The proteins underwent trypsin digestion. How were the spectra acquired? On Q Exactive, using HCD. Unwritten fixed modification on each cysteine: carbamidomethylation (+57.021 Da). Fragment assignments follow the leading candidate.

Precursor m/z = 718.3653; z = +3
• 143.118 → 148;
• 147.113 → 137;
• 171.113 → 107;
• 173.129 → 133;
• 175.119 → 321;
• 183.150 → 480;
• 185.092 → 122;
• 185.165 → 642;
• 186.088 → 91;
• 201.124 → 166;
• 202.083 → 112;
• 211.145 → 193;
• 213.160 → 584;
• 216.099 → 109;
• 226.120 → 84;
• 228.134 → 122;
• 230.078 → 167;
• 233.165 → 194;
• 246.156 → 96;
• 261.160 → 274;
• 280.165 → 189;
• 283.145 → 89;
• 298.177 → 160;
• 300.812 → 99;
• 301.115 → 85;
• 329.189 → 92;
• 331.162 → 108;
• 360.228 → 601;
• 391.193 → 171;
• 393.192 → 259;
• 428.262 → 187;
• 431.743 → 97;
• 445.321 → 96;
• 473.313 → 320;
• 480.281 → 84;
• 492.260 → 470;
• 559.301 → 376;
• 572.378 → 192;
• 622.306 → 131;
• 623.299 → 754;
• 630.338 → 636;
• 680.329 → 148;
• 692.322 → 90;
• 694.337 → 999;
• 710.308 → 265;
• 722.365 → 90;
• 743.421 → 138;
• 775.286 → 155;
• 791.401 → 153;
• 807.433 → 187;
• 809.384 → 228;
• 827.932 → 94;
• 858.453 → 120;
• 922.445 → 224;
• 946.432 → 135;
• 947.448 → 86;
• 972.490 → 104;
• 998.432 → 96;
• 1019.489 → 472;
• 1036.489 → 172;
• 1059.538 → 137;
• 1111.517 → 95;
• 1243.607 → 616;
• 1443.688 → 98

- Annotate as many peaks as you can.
  y1 +R = 175.119 | y2 +A = 246.156 | y3 +M[+15.9949] = 393.192 | y4 +V = 492.260 | y5 +M = 623.299 | y6 +A = 694.337 | y8 +DL = 922.445 | y9 +N = 1036.489 | b2 +VI = 213.160 | b3 +F = 360.228 | b4 +L = 473.313 | b5 +V = 572.378 | y4-CH4SO = 428.262 | y5-CH4SO = 559.301 | y6-CH4SO = 630.338 | y7-CH4SO = 743.421 | y8-CH4SO = 858.453 | y9-CH4SO = 972.490 | a2 = 185.165 | a4 = 445.321 | int(AN) = 186.088 | int(NS) = 202.083 | int(ND) = 230.078 | int(IF-CO) = 233.165 | int(IF) = 261.160 | int(AND) = 301.115

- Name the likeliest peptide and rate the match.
  VIFLVNSGSEANDLAMVM[+15.9949]AR
Estimated confidence: firm

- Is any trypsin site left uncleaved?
  There are none.

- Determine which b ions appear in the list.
  b2, b3, b4 and b5.

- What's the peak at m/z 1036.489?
  At m/z 1036.489 the ion is y9, which denotes the last 9 residues (NDLAMVMAR), charge 1+.

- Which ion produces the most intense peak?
  At m/z 694.337: y6, corresponding to the last 6 residues (AMVMAR), charge 1+.